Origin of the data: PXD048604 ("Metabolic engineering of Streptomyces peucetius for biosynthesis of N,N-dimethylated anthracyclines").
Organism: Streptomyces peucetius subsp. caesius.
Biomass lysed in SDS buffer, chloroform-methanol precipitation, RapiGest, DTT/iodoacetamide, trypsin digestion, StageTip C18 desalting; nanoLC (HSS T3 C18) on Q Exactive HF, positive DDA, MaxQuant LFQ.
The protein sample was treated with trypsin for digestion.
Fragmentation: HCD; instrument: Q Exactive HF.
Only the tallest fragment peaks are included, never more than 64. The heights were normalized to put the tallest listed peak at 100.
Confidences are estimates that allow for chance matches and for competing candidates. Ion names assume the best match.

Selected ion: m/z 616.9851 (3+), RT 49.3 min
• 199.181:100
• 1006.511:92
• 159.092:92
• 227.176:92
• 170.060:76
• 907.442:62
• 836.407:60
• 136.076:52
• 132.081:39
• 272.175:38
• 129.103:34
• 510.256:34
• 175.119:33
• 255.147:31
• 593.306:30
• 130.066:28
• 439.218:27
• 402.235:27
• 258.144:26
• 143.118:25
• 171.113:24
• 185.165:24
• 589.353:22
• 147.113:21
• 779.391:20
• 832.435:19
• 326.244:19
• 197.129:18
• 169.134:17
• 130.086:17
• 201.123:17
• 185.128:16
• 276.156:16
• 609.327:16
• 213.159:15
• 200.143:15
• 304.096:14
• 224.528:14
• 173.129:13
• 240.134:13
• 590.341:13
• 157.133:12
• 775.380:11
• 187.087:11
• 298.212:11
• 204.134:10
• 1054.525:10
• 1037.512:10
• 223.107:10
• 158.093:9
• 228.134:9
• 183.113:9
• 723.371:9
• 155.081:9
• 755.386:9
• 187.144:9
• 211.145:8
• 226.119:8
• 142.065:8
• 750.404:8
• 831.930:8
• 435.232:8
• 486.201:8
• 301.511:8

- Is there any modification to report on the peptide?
  No reportable modification.

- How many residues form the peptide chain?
  15 residues.

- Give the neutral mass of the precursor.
  1847.933 Da, obtained as 3 × (m/z − 1.00728).

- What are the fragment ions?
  [(147.11, "y1"), (276.16, "y2"), (439.22, "y3"), (510.26, "y4"), (609.33, "y5"), (775.38, "y13++"), (831.93, "y14++"), (1054.53, "b9"), (129.10, "y1-H2O"), (130.09, "y1-NH3"), (258.14, "y2-H2O"), (130.07, "y2-NH3++"), (1037.51, "b9-NH3"), (272.18, "a2"), (136.08, "imm(Y)"), (159.09, "imm(W)")]

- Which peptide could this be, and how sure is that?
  {"WLDRPGVETWVAYEK": "99%"}
Another precursor seems to contribute: LIVAGWSAYPR, charge 2, m/z 616.85; its peaks: y1 175.12, b2 227.18, b3 326.24, y3 435.23, y5 593.31, y7 836.41, y8 907.44, y9 1006.51